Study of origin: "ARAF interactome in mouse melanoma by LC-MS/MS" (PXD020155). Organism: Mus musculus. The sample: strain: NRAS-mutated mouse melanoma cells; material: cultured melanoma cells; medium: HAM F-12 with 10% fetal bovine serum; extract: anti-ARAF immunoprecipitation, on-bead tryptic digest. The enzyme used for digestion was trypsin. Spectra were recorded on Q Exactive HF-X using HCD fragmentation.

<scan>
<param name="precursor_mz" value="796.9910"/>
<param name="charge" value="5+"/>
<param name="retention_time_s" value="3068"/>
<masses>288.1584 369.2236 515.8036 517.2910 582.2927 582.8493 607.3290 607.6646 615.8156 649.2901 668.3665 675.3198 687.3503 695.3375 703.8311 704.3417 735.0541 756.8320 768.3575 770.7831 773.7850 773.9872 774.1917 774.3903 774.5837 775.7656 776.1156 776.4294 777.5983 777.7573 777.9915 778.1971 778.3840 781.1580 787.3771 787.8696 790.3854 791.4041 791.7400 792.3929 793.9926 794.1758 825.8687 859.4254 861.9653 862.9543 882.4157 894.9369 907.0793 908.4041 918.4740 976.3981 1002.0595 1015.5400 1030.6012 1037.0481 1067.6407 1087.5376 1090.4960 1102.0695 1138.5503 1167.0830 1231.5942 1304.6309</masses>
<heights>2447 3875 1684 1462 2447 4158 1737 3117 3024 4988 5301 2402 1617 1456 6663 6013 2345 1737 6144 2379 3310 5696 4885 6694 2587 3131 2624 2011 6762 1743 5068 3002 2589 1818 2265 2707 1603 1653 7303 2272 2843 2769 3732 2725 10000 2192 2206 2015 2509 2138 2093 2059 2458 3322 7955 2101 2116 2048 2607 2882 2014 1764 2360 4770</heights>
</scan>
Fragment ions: 861.9653 (b17++), 703.8311 (y14++), 768.3575 (y15++), 668.3665 (y6), 825.8687 (y16++), 607.6646 (b18+++ iso1), 582.2927 (y11++), 675.3198 (y13++), 976.3981 (y19++), 607.3290 (b18+++)
Top hit: ISLQDLSKERRPGGAGGPPIGDEDEGGEASAEHPAVEPR (about even, 60%); none of these (about even, 40%)